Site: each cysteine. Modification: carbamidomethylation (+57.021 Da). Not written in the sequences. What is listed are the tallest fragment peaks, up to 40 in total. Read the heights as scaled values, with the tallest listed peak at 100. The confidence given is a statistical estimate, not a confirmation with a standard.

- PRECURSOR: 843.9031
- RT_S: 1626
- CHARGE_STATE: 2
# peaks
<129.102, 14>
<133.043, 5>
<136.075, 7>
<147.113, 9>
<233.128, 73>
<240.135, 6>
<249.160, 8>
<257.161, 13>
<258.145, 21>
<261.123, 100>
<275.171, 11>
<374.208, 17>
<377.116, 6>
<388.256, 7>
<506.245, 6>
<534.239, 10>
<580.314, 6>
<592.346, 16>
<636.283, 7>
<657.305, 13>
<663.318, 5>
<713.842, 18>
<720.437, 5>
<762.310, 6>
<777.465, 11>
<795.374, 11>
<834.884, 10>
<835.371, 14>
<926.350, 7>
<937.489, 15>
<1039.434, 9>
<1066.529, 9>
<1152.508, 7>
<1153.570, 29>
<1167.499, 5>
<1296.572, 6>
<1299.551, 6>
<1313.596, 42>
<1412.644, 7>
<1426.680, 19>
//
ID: PYICSECGKGFIQK (prob. 0.99)
Modifications: only the fixed ones
Monoisotopic mass: 1685.7905 Da
Mass error: +0.7 ppm
Backbone bonds with an ion: 12 of 13
Measured neutral mass: 1685.792 Da
Order not fixed by the main ion series: G10-F11
Annotated peaks: 129.10 = y1-18; 133.04 = imm. C(cam); 136.08 = imm. Y; 147.11 = y1; 233.13 = a2; 257.16 = y2-18; 258.15 = y2-17; 261.12 = b2; 275.17 = y2; 374.21 = b3; 388.26 = y3; 506.25 = a4; 534.24 = b4; 592.35 = y5; 657.31 = y11(2+); 713.84 = y12(2+); 720.44 = y6; 777.47 = y7; 795.37 = y13(2+); 937.49 = y8; 1066.53 = y9; 1153.57 = y10; 1296.57 = y11-17; 1299.55 = b11; 1313.60 = y11; 1412.64 = b12; 1426.68 = y12

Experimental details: Experimental condition: run type: standard. Fragmentation was done with HCD. The peptides are synthetic standards.